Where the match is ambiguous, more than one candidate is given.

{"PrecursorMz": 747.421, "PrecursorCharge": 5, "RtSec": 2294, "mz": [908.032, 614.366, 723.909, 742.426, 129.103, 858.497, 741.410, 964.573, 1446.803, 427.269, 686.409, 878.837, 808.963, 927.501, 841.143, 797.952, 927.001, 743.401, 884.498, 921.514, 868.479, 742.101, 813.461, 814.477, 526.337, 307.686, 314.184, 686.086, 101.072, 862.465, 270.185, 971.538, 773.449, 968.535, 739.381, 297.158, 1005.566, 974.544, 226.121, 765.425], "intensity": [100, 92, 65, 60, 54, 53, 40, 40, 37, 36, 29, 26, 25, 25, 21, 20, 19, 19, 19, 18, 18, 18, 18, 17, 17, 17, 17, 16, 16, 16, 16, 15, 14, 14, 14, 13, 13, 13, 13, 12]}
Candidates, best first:
- RLDSLTKPQGSLGQLEEIATRLGGIQGTAQPQITR (90%)
Bond coverage: 13 of 34
From protein: Nicotinate-nucleotide--dimethylbenzimidazole phosphoribosyltransferase (cobT, A0A8S0XBY8)
Protein's organism: Acididesulfobacillus acetoxydans
Observed mass: 3732.069 Da
Order not fixed by the main ion series: R1-K7, P8-Q14, A19-R21, L22-G24, G27-T28, P31-R35
Identified fragments:
* 101.07 = Imm-Q
* 297.16 = internal AQP
* 307.69 = y(5)^2
* 614.37 = y(5)
* 741.41 = b(14)^2
* 742.43 = y(6)
* 765.43 = b(21)^3
* 797.95 = b(15)^2
* 813.46 = y(7)
* 814.48 = b(7)
* 841.14 = b(24)^3
* 862.47 = b(16)^2
* 878.84 = b(25)^3
* 884.50 = y(17)^2
* 921.51 = b(26)^3
* 927.00 = b(17)^2
* 927.50 = b(17)^2 M+1
* 971.54 = y(9)
* 974.54 = b(18)-H2O^2
* 1005.57 = y(19)^2
Probably co-isolated: ANKIVVAVPGGLKDFFPEIVK/3 at m/z 747.78, with b(3) 314.18, b(4) 427.27, b(5) 526.34, y(13) 1446.80

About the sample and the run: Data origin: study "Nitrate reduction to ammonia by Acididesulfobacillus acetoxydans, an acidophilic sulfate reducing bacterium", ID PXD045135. The analysed material came from Acididesulfobacillus acetoxydans. Conditions of this sample: strain: DSM 29876; material: cells; medium: anoxic basal medium with glycerol and yeast extract; time: mid-exponential phase; treatment: sulfate as electron acceptor (20 mM sulfate). Proteins were digested with trypsin. Spectra from Orbitrap Exploris 480, fragmentation method HCD.